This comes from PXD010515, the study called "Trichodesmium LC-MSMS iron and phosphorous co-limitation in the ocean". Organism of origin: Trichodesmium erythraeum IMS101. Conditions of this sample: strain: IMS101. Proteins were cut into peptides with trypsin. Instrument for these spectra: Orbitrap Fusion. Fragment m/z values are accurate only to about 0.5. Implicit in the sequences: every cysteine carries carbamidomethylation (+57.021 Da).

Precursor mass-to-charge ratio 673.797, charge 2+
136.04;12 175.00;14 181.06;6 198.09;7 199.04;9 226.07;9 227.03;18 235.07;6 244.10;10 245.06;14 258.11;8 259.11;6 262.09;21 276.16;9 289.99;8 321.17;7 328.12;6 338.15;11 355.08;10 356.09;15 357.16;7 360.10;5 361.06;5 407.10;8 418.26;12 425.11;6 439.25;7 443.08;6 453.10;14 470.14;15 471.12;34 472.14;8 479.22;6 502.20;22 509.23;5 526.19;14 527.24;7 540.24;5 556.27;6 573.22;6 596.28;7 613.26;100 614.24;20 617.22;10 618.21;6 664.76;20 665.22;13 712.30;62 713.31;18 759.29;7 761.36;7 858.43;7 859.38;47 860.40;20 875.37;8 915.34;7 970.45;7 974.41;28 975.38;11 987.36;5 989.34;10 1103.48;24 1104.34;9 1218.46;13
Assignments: 175.00 y1 | 338.15 y2 | 439.25 y3 | 526.19 y4 | 613.26 y5 | 712.30 y6 | 859.38 y7 | 974.41 y8 | 1103.48 y9 | 1218.46 y10 | 244.10 b2 | 321.17 y2-NH3 | 509.23 y4-NH3 | 596.28 y5-NH3 | 226.07 b2-H2O | 227.03 b2-NH3 | 355.08 b3-H2O | 356.09 b3-NH3 | 470.14 b4-H2O | 471.12 b4-NH3 | 617.22 b5-H2O | 664.76 precursor-H2O++ | 136.04 imm(Y) | 472.14 b4-NH3 iso1 | 527.24 y4 iso1 | 614.24 y5 iso1 | 713.31 y6 iso1 | 860.40 y7 iso1 | 975.38 y8 iso1 | 1104.34 y9 iso1
Interpretation: QDEDFVSSTYR
How sure: 99%
Intensity explained: 67%; Backbone bonds with an ion: 10 of 10; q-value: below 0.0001